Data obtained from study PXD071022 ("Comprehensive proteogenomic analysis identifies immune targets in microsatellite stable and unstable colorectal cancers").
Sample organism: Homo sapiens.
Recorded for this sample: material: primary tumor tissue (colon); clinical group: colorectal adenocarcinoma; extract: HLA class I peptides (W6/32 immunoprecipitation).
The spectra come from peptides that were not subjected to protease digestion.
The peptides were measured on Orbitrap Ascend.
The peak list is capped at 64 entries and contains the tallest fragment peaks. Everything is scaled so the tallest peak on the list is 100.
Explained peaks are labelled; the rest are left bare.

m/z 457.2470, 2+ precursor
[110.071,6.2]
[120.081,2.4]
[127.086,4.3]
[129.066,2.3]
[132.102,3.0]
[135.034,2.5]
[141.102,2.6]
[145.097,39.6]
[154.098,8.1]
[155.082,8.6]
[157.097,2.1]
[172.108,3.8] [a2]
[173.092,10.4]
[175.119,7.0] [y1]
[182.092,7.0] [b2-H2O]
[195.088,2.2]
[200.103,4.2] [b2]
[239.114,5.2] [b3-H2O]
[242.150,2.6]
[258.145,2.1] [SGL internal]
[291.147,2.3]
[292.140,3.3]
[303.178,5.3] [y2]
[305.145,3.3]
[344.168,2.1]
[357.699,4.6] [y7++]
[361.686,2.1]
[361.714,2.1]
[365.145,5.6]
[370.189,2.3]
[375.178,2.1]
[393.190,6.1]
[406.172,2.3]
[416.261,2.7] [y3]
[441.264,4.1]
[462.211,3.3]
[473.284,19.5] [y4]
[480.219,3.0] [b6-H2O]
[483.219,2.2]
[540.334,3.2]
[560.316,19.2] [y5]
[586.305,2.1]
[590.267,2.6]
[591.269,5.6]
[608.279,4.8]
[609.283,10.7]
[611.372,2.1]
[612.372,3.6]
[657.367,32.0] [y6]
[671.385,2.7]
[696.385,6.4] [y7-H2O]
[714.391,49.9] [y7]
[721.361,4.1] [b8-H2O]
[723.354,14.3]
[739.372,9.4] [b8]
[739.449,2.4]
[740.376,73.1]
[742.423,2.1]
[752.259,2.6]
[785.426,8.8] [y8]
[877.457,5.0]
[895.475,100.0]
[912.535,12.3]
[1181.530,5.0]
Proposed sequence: QAGPSGLQR, 0.99
Elemental formula: C37H64N14O13
Precursor error: +1.9 ppm
Bonds covered: 8 of 8
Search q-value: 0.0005
Observed mass: 912.479 Da